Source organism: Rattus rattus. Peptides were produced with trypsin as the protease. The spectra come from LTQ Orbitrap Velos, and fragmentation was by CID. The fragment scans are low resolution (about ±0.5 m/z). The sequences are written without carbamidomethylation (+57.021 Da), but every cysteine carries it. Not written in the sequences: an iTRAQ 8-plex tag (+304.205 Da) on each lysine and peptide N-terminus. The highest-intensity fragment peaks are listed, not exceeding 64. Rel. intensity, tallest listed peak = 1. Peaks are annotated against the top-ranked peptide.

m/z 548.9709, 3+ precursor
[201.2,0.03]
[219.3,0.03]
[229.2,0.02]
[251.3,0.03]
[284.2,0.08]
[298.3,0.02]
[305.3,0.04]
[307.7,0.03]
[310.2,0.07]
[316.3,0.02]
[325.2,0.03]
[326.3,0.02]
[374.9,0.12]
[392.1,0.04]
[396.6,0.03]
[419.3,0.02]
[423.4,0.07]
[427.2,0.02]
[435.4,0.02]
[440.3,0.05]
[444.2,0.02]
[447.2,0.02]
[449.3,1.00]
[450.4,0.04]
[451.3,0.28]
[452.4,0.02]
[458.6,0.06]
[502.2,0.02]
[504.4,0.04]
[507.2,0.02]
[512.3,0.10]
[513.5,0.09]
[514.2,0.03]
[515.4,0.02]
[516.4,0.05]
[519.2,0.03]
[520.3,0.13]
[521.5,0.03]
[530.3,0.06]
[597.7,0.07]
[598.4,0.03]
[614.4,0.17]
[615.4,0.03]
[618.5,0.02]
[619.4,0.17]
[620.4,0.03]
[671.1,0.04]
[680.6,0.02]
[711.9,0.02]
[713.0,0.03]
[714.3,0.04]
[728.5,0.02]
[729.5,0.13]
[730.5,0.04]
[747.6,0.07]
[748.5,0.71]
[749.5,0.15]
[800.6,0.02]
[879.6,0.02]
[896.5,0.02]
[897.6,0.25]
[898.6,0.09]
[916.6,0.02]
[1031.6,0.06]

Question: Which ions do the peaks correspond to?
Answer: 449.3 (y5^2+) | 748.5 (b4) | 451.3 (y1) | 897.6 (y5) | 619.4 (b3) | 614.4 (y2) | 749.5 (b4 isotope) | 729.5 (y3) | 520.3 (b2) | 374.9 (b4^2+) | 898.6 (y5 isotope) | 423.4 (b5^2+) | 1031.6 (b7) | 516.4 (b7^2+) | 620.4 (b3 isotope) | 307.7 (y2^2+) | 615.4 (y2 isotope) | 800.6 (y4) | 916.6 (b6) | 452.4 (y1 isotope)

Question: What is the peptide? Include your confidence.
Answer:
#1 SQVEPADYK (confidence 99%)

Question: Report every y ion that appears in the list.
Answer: y1, y2, y3, y4 and y5.